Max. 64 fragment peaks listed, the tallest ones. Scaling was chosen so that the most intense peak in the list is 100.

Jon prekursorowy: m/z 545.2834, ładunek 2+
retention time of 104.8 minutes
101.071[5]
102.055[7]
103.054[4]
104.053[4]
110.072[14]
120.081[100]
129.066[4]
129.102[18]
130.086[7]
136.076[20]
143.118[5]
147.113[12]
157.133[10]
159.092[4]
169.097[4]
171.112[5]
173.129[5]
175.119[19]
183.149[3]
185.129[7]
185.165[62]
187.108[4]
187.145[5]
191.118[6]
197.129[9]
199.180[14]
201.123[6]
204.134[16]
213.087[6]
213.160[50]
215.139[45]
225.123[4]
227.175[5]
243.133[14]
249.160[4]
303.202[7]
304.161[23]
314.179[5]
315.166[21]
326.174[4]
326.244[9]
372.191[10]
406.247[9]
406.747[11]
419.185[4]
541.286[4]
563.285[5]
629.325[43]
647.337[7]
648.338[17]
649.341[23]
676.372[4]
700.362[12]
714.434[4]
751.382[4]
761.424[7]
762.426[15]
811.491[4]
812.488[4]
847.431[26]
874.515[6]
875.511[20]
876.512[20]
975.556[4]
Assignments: 175.119 = y1 +R | 304.161 = y2 +E | 419.185 = y3 +D | 629.325 = y5 +PL | 315.166 = y5^2+ | 700.362 = y6 +A | 847.431 = y7 +F | 243.133 = b2 +EI | 225.123 = b2-H2O | 372.191 = b3-H2O | 102.055 = a1 | 215.139 = a2 | 120.081 = immonium F
Likeliest peptide: EIFAPLDER (very strong, 99%)
Modifications: none
Calculated mass: 1088.5502 Da
Bonds covered: 6 of 8
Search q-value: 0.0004
Protein match: Syntaxin-binding protein 6 (STXBP6, Q8NFX7)
Location: 10-18
Protein's organism: Homo sapiens
Precursor neutral mass: 1088.552 Da
Residues whose order the peaks leave open: E1-I2, P5-L6

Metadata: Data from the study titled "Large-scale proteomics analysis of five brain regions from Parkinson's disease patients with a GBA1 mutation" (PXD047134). The sample analysed here came from Homo sapiens. The digesting enzyme was trypsin. Acquisition: HCD on Q Exactive HF.